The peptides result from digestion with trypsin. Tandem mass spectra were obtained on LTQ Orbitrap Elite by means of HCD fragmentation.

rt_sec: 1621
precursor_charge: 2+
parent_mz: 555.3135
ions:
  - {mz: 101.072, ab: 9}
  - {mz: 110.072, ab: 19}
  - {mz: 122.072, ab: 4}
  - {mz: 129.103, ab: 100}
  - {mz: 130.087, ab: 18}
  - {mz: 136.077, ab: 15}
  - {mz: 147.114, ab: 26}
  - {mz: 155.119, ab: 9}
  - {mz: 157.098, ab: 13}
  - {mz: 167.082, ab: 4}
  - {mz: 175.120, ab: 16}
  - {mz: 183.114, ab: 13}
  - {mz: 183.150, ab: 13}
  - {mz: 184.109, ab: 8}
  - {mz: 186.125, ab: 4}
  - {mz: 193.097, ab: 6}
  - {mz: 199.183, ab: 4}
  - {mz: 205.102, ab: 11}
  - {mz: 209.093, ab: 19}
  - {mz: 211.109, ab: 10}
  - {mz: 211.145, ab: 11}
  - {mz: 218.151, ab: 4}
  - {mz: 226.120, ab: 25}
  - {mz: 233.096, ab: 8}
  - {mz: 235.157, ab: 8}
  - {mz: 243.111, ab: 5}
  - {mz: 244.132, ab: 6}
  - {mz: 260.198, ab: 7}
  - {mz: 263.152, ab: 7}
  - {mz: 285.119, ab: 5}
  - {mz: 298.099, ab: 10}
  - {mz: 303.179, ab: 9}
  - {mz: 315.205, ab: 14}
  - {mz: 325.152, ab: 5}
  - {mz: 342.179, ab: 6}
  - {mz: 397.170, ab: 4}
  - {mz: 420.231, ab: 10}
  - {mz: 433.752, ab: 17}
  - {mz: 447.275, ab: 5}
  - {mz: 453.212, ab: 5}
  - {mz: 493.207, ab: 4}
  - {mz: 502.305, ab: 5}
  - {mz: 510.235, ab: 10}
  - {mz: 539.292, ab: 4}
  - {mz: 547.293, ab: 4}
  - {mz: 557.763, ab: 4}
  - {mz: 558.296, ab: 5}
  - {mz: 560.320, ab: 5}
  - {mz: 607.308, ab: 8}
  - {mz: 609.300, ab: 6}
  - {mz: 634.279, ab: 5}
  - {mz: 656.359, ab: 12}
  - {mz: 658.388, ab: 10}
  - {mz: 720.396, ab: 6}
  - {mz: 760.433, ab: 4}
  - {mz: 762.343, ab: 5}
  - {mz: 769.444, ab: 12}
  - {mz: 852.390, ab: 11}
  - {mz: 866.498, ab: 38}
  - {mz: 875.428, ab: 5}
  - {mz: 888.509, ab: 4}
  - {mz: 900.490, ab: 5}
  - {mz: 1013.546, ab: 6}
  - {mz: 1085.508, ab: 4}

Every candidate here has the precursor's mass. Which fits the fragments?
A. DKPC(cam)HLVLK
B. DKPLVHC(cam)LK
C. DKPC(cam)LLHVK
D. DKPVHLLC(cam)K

Choose B, DKPLVHC(cam)LK.

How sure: 0.99
What each peak is: 147.114 y1, 260.198 y2, 420.231 y3, 656.359 y5, 769.444 y6, 866.498 y7, 433.752 y7²⁺, 244.132 b2, 129.103 y1-H2O, 130.087 y1-NH3, 226.120 b2-H2O, 397.170 int(VHC(cam)), 447.275 int(PLVH), 607.308 int(PLVHC(cam)), 720.396 int(PLVHC(cam)L), 110.072 imm. H